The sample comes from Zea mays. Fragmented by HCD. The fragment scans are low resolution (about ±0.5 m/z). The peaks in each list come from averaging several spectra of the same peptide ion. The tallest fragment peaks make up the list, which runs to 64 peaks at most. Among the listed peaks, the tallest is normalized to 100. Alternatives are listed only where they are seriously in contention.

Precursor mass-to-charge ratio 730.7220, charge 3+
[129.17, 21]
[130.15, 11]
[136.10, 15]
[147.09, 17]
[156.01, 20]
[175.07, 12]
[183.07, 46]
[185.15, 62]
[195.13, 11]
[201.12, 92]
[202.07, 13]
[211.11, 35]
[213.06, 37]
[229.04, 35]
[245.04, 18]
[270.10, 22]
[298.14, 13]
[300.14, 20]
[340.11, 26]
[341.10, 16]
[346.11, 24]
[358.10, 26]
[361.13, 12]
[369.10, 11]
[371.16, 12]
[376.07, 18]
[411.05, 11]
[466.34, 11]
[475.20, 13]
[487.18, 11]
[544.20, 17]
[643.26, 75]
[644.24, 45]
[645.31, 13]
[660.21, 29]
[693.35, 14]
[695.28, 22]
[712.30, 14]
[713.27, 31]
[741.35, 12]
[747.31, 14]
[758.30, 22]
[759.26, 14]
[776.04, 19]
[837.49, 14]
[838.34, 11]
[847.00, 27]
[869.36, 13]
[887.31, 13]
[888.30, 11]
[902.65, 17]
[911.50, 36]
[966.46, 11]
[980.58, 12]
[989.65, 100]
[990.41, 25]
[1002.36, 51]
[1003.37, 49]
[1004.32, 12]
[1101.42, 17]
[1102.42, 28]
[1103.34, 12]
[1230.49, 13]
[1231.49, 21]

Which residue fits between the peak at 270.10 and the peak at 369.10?
The match is valine (V): gap 99.00, residue mass 99.07.

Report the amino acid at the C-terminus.
It is lysine (K).

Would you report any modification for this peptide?
No reportable modification.

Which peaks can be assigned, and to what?
m/z 147.09: y1
m/z 185.15: a2
m/z 195.13: b2-H2O
m/z 213.06: b2
m/z 270.10: b3
m/z 361.13: y3
m/z 369.10: b4
m/z 371.16: y7++
m/z 544.20: b12-H2O++
m/z 660.21: y20+++
m/z 741.35: y7
m/z 747.31: y14++
m/z 776.04: y15++
m/z 847.00: y17++
m/z 869.36: y8
m/z 911.50: y18++
m/z 966.46: y9-H2O
m/z 980.58: y20-H2O++
m/z 989.65: y20++

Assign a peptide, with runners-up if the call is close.
LVGVEAAGHGVDTDKHAATLTK
Confidence: 99%